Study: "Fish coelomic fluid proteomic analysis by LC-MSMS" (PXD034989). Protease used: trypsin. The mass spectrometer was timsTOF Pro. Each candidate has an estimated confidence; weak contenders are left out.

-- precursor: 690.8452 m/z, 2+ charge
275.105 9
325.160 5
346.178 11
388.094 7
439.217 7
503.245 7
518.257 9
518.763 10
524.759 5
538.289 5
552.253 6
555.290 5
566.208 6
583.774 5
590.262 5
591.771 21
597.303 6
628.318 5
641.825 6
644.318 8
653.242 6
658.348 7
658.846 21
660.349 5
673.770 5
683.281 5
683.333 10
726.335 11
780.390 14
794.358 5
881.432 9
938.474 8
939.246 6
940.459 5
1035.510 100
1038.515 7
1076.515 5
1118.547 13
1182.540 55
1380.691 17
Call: VVM(ox)PGTQNVEYK 99%
Modifications: oxidation on M3 | Elemental formula: C60H97N15O20S | Calculated mass: 1379.6755 Da | Explained intensity: 60% | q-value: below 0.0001 | Order not shown by the fragments: P4-G5, Q7-N8, E10-K12
Peak labels: 346.178: b3 | 439.217: y3 | 518.257: y9^2 | 518.763: y9^2 iso1 | 538.289: y4 | 591.771: y10^2 | 658.846: precursor-CH4SO^2 | 780.390: y6 | 881.432: y7 | 1035.510: y9 | 1118.547: y10-CH4SO | 1182.540: y10